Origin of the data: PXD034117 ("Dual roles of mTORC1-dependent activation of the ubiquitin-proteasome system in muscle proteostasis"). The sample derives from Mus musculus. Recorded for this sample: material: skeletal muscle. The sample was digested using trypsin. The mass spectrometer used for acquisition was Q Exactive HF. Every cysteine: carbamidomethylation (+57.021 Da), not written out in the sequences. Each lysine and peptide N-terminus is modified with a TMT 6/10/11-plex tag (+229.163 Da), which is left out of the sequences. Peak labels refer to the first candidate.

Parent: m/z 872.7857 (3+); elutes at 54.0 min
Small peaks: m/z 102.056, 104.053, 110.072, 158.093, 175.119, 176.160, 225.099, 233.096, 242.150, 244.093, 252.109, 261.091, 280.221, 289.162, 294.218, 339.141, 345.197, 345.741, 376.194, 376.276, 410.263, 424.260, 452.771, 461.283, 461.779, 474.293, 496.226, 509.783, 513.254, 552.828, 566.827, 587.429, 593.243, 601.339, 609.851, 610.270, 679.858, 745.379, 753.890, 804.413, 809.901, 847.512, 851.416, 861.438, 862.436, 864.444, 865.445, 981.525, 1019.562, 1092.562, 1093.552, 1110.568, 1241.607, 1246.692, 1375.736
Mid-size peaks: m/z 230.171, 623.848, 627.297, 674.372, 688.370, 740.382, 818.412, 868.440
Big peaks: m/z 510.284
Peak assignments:
175.119	y1 +R
289.162	y2 +N
376.194	y3 +S
513.254	y4 +H
627.297	y5 +N
740.382	y6 +L
868.440	y7 +Q
981.525	y8 +I
1110.568	y9 +E
1241.607	y10 +M
587.429	b1 +K
294.218	b1++
847.512	b3 +ME
424.260	b3++
452.771	b4++ +G
1019.562	b5 +D
510.284	b5++
566.827	b6++ +L
1246.692	b7 +N
623.848	b7++
1375.736	b8 +E
688.370	b8++
753.890	b9++ +M
818.412	b10++ +E
158.093	y1-NH3
496.226	y4-NH3
610.270	y5-NH3
851.416	y7-NH3
1092.562	y9-H2O
679.858	b8-NH3++
745.379	b9-NH3++
809.901	b10-NH3++
225.099	int HS
233.096	int ME-CO
242.150	int IQ
244.093	int NE
252.109	int NH
261.091	int ME
339.141	int NHS
102.056	immonium E
104.053	immonium M
110.072	immonium H
230.171	cleaved tag
Plausible peptides: {"KMEGDLNEMEIQLNHSNR": "99%"}
Monoisotopic mass: 2615.3202 Da
Error: +5.8 ppm
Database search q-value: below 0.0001
Order taken from the database: M2-E3